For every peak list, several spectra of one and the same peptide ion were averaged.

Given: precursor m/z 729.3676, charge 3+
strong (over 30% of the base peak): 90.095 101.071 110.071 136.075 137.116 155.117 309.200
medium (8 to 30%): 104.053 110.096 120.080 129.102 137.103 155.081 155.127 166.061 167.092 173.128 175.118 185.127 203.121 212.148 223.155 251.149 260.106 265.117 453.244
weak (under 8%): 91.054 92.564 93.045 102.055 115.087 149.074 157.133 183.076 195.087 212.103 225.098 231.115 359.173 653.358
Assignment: VMQAQGSQLTNK[Label:13C(6)15N(2)]YAEGYPGK[Label:13C(6)15N(2)]
Chance of being right: 90%
Monoisotopic mass: 2185.0809 Da
Share of listed intensity explained: 38%
Bonds covered: 5 of 19
Source protein: Serine hydroxymethyltransferase (glyA, P0A825)
Stretches of unproven order: V1-M2, A4-Y17
Interpreted peaks: Imm-Q (101.071), Imm-E (102.055), Imm-M (104.053), Imm-Y (136.075), y1-H2O (137.116), y1 (155.127), a2 (203.121), y2 (212.148), b2 (231.115), y3 (309.200), b3 (359.173)

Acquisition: Species: Escherichia coli. Fragmented using HCD.